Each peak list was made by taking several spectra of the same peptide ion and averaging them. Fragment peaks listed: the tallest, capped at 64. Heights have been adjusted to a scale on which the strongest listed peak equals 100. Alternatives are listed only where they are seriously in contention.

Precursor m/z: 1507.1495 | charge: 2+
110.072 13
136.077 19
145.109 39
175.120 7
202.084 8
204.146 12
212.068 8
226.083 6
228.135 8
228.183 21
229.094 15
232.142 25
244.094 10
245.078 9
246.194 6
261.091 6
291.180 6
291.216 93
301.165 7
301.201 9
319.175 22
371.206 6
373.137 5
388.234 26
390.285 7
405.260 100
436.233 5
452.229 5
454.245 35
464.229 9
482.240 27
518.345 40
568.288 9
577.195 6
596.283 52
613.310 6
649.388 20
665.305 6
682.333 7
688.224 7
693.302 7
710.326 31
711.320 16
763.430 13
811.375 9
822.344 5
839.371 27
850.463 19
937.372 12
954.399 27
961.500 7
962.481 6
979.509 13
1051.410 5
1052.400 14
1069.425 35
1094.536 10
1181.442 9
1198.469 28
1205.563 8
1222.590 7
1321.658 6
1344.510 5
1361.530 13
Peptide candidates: {"(+144.10)-SSYNNEDDEYMEAVQDESNMINK(+144.10)": "high, 99%"}
Modified residues: an iTRAQ 4-plex tag on the N-terminus and an iTRAQ 4-plex tag on K23
Share of listed intensity explained: 89%
Cleavages seen: 20 of 22
Order not shown by the fragments: M11-A13
Marked peaks: 136.08: immonium Y, 145.11: tag ion, 202.08: SN internal, 204.15: a1, 226.08: NE-18 internal, 228.14: VQ internal, 229.09: NN internal, 232.14: b1, 244.09: NE internal, 245.08: ED internal, 261.09: ME internal, 291.18: a2, 291.22: y1, 301.17: b2-18, 319.18: b2, 373.14: QDE internal, 388.23: y2-17, 405.26: y2, 454.25: a3, 464.23: b3-18, 482.24: b3, 518.35: y3, 568.29: a4, 596.28: b4, 649.39: y4, 682.33: a5, 693.30: b5-17, 710.33: b5, 711.32: b5 isotope, 763.43: y5, 811.38: a6, 822.34: b6-17, 839.37: b6, 850.46: y6, 937.37: b7-17, 954.40: b7, 961.50: y7-18, 962.48: y7-17, 979.51: y7, 1051.41: b8-18, 1052.40: b8-17, 1069.43: b8, 1094.54: y8, 1181.44: b9-17, 1198.47: b9, 1205.56: y9-17, 1222.59: y9, 1321.66: y10, 1344.51: b10-17, 1361.53: b10

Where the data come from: The sample was taken from Plasmodium falciparum. The technique used to fragment the peptides was HCD.